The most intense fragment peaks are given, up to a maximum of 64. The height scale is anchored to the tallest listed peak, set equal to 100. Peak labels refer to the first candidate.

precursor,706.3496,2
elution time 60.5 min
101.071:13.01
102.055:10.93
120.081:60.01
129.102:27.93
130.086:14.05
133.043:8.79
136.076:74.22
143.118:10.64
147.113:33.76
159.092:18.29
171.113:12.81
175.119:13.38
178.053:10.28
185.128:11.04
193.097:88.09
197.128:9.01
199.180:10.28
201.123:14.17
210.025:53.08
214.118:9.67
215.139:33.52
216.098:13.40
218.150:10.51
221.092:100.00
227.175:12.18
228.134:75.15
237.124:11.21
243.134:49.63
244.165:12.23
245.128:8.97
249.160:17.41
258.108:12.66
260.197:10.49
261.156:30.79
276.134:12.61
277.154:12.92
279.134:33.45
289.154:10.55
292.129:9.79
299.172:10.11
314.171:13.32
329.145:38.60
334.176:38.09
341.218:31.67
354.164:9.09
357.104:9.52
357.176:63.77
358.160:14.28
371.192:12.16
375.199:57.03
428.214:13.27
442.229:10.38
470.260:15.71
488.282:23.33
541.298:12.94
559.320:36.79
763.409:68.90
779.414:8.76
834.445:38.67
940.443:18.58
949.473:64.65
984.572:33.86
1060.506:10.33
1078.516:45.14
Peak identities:
147.113 y1 +K
261.156 y3 +GG
375.199 y4 +N
488.282 y5 +I
559.320 y6 +A
763.409 y8 +GF
834.445 y9 +A
949.473 y10 +D
1078.516 y11 +E
221.092 b2 +GY
334.176 b3 +L
129.102 y1-H2O
130.086 y1-NH3
1060.506 y11-H2O
193.097 a2
185.128 AI internal
215.139 LE-CO internal
228.134 IN internal
243.134 LE internal
249.160 YL-CO internal
276.134 AGF internal
277.154 YL internal
299.172 AIN internal
358.160 LED internal
102.055 E immonium
120.081 F immonium
136.076 Y immonium
Ranked matches:
1. GYLEDAGFAINGGK (0.99)
Chemical formula: C63H94N16O21; Theoretical neutral mass: 1410.6779 Da; Precursor error: +4.7 ppm; Intensity explained: 63%; Bond coverage: 10 of 13; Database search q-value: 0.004; Observed mass: 1410.685 Da; Termini: one end was not made by the enzyme

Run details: The proteins underwent trypsin digestion. Mass spectrometer Q Exactive, fragmentation HCD.